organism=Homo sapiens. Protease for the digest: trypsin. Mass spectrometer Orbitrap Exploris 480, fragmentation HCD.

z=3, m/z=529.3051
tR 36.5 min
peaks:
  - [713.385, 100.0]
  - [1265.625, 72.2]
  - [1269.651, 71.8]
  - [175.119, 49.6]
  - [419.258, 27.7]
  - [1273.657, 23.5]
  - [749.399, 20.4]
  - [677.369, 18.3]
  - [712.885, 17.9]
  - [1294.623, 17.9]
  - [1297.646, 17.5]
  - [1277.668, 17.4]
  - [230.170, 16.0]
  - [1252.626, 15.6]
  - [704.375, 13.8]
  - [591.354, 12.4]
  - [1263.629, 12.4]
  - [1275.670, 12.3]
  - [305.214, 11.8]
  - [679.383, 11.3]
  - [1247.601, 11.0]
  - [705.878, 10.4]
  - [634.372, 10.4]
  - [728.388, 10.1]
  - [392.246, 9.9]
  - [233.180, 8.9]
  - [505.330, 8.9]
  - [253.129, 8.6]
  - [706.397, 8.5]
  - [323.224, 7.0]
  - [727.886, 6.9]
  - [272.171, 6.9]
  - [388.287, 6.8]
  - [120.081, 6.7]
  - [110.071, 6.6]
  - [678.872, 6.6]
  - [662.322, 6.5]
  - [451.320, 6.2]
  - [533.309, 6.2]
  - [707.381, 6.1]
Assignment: [+304.2071]-SLEDK[+304.2071]TER - 0.99
Mods: a TMTpro tag on the N-terminus and a TMTpro tag on K5; Molecular formula: C55[13C]14H118N14[15N]4O23; Mass error: -2.1 ppm; Explained intensity: 22%; Cleavages seen: 6 of 7; Protein match: Prothrombin (F2, P00734); Residues: 346-353; Organism: Homo sapiens
Matched peaks:
y1 175.119
y4++ 419.258
b1 392.246
b2 505.330
b3 634.372
b4 749.399
b5++ 591.354
b7++ 706.397
tag ion 305.214